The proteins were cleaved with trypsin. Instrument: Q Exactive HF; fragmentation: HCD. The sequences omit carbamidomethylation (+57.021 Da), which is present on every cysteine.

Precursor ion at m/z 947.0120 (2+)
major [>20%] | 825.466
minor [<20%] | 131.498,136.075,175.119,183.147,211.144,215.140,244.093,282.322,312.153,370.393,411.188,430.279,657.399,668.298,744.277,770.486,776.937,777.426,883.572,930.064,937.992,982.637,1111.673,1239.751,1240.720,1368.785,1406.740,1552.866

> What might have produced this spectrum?
1. ENPPSEGAEVLLNLLAAR (99%)

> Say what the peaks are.
175.119 is y1, 244.093 is b2, 411.188 is internal-PPSE, 430.279 is y4, 657.399 is y6, 770.486 is y7, 776.937 is y15^2+, 825.466 is y16^2+, 883.572 is y8, 937.992 is parent-H2O^2+, 982.637 is y9, 1111.673 is y10, 1239.751 is y12, 1368.785 is y13, 1552.866 is y15

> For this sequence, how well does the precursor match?
Calculated m/z 947.0074 implies an error of +4.8 ppm.

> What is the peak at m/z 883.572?
You are looking at y8 at m/z 883.572, which corresponds to the last 8 residues (LLNLLAAR), charge 1+.

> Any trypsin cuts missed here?
None.